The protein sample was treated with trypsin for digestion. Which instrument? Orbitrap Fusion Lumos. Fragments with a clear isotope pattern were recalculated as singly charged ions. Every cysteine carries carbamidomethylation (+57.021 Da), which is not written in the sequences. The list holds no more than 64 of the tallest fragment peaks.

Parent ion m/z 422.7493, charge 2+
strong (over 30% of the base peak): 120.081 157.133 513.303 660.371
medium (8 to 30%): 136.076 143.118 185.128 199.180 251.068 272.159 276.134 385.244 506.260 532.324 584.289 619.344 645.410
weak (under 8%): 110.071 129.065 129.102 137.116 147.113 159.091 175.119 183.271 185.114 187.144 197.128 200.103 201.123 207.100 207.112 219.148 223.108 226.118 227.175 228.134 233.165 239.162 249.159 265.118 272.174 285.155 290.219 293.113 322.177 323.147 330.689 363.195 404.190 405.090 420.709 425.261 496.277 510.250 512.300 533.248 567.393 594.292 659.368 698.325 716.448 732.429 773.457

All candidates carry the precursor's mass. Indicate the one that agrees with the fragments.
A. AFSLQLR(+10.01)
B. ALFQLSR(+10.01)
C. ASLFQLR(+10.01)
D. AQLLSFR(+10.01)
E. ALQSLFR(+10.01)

The peptide is ALFQLSR(+10.01) (B).

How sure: high, 99%
Ion assignments:
- y2, 272.159
- y3, 385.244
- y4, 513.303
- y5++, 330.689
- y6, 773.457
- b2, 185.128
- b6, 660.371
- y4-NH3, 496.277
- y5-NH3++, 322.177
- a2, 157.133
- int LS, 201.123
- int FQ, 276.134
- imm(F), 120.081